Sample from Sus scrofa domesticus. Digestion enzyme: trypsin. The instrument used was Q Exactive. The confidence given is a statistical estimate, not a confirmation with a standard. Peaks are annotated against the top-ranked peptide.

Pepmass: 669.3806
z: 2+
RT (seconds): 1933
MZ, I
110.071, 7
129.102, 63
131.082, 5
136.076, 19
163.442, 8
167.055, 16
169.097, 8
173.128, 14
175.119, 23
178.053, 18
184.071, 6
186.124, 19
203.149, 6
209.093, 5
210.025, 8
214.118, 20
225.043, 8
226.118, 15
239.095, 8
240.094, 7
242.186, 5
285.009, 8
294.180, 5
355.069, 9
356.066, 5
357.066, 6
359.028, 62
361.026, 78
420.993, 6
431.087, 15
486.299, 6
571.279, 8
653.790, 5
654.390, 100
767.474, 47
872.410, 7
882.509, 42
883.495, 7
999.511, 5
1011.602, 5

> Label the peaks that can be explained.
mz,ion
175.119,y1+
486.299,y4+
654.390,y6+
767.474,y7+
882.509,y8+
214.118,b2+
571.279,b5+
186.124,a2+

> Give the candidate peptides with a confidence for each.
VNNKDLPAPITR (near certain, 99%)